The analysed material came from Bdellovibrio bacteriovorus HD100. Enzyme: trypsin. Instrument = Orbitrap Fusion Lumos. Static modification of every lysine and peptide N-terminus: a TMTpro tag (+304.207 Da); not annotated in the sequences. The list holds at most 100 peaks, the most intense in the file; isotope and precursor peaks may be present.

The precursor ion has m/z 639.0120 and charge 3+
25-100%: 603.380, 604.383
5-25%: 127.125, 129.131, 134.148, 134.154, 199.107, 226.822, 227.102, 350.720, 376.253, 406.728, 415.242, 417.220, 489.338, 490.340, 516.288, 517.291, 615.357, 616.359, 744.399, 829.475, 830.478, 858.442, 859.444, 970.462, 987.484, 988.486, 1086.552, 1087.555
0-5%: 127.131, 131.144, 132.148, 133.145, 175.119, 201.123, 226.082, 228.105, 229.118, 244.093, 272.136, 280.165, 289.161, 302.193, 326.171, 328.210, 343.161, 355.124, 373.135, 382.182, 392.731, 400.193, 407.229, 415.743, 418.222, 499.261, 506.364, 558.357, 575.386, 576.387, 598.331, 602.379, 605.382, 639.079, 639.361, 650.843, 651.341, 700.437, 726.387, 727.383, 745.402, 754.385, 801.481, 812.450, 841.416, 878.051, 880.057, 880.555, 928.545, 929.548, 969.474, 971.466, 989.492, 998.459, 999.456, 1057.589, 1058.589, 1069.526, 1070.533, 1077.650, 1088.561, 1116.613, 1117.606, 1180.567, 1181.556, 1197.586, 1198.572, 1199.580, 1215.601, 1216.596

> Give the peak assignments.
{"175.12": "y1+ +R", "289.16": "y2+ +N", "417.22": "y3+ +Q", "516.29": "y4+ +V", "615.36": "y5+ +V", "744.40": "y6+ +E", "858.44": "y7+ +N", "987.48": "y8+ +E", "1086.55": "y9+ +V", "1215.60": "y10+ +E", "376.25": "b1+ +A", "489.34": "b2+ +L", "603.38": "b3+ +N", "700.44": "b4+ +P", "829.48": "b5+ +E", "928.55": "b6+ +V", "1057.59": "b7+ +E", "272.14": "y2-NH3+", "400.19": "y3-NH3+", "499.26": "y4-NH3+", "598.33": "y5-NH3+", "726.39": "y6-H2O+", "841.42": "y7-NH3+", "969.47": "y8-H2O+", "970.46": "y8-NH3+", "1069.53": "y9-NH3+", "1197.59": "y10-H2O+", "1198.57": "y10-NH3+", "812.45": "b5-NH3+", "575.39": "a3+", "801.48": "a5+", "199.11": "internal-PE-CO", "201.12": "internal-EV-CO", "226.08": "internal-EN-H2O", "227.10": "internal-PE", "229.12": "internal-EV", "244.09": "internal-EN", "326.17": "internal-PEV", "343.16": "internal-VEN", "355.12": "internal-ENE-H2O", "373.14": "internal-ENE", "127.13": "tag reporter", "127.13": "tag reporter", "129.13": "tag reporter", "131.14": "tag reporter", "132.15": "tag reporter", "133.15": "tag reporter", "134.15": "tag reporter", "134.15": "tag reporter", "228.11": "internal-PE isotope", "418.22": "y3+ isotope", "490.34": "b2+ isotope", "517.29": "y4+ isotope", "576.39": "a3+ isotope", "604.38": "b3+ isotope", "605.38": "b3+ 2nd isotope", "616.36": "y5+ isotope", "745.40": "y6+ isotope", "830.48": "b5+ isotope", "859.44": "y7+ isotope", "929.55": "b6+ isotope", "971.47": "y8-NH3+ isotope", "988.49": "y8+ isotope", "989.49": "y8+ 2nd isotope", "1058.59": "b7+ isotope", "1070.53": "y9-NH3+ isotope", "1087.56": "y9+ isotope", "1088.56": "y9+ 2nd isotope", "1199.58": "y10-NH3+ isotope", "1216.60": "y10+ isotope"}

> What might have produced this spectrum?
  ALNPEVENEVVQNR (0.99)

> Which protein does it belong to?
Outer membrane protein beta-barrel domain-containing protein (Bd2370, Q6MKL8), residues 39 to 52.